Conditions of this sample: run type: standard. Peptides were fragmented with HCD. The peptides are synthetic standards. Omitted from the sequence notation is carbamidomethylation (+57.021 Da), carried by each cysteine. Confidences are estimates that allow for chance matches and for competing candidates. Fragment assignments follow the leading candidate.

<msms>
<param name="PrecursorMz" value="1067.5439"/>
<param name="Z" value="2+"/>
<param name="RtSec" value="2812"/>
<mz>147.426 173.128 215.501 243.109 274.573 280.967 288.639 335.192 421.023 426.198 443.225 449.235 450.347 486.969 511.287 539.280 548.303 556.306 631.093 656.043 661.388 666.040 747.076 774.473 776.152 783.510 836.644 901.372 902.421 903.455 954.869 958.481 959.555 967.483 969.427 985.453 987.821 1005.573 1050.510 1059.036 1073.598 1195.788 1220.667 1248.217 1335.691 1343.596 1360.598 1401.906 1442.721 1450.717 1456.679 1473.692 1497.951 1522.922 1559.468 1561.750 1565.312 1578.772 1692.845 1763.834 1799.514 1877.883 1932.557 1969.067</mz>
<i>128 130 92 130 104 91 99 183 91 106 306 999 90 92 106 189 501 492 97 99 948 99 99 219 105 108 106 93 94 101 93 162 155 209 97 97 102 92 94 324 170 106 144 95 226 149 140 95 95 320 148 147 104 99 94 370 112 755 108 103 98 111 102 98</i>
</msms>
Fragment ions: 335.192 -> y3 | 449.235 -> y4 | 548.303 -> y5 | 661.388 -> y6 | 774.473 -> y7 | 959.555 -> y9 | 1073.598 -> y10 | 1220.667 -> y11 | 1335.691 -> y12 | 1450.717 -> y13 | 1578.772 -> y14 | 903.455 -> y16++ | 967.483 -> y17++ | 443.225 -> b4 | 556.306 -> b5 | 1473.692 -> b13 | 1561.750 -> y14-NH3 | 958.481 -> y17-H2O++ | 426.198 -> b4-NH3 | 539.280 -> b5-NH3 | 1343.596 -> b12-NH3 | 1456.679 -> b13-NH3 | 173.128 -> a2 | 1059.036 -> p-NH3++ | 243.109 -> int QN
Possible sequences:
1. SLQNIQDDFNNAILVNTSK	99%
Modifications: none; Calculated monoisotopic mass: 2133.0702 Da; Precursor mass error: +1.4 ppm; Share of listed intensity explained: 66%; Bonds covered: 14 of 18; Neutral mass: 2133.073 Da; Order taken from the database: S1-L2, N11-A12, T17-K19